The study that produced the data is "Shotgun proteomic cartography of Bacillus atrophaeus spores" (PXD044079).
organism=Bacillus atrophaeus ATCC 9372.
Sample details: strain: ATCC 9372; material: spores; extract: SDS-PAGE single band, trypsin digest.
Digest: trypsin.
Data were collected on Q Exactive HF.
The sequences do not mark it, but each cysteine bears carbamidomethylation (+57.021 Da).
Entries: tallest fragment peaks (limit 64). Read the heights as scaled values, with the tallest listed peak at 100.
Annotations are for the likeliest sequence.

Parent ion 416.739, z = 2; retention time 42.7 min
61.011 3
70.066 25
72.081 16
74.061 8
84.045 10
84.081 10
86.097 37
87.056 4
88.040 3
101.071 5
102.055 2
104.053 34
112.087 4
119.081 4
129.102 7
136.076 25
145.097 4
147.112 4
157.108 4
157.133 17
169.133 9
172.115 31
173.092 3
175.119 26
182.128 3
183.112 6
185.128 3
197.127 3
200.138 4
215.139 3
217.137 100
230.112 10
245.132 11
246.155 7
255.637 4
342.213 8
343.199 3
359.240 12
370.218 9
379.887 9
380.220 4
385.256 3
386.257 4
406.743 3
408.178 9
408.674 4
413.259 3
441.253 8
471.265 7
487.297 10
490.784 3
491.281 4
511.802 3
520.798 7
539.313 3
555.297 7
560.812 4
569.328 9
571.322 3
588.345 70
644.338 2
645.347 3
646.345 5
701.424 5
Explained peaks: 175.119 (y1 +R), 246.155 (y2 +A), 359.240 (y3 +I), 487.297 (y4 +Q), 588.345 (y5 +T), 701.424 (y6 +I), 245.132 (b2 +MI), 157.108 (y1-H2O), 342.213 (y3-NH3), 571.322 (y5-NH3), 217.137 (a2), 157.133 (internal IA-CO), 185.128 (internal IA), 197.127 (internal IT-H2O), 215.139 (internal IT), 230.112 (internal TQ), 343.199 (internal ITQ), 74.061 (immonium T), 84.045 (immonium Q-NH3), 86.097 (immonium L/I), 101.071 (immonium Q), 104.053 (immonium M), 112.087 (immonium R-NH3)
Call: MITQIAR
Probability: 0.99
Other possibilities: none close
PTMs: none | Elemental formula: C35H65N11O10S | Calculated monoisotopic mass: 831.4637 Da | Matched intensity: 58% | Bonds covered: 6 of 6 | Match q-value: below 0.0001 | Precursor neutral mass: 831.463 Da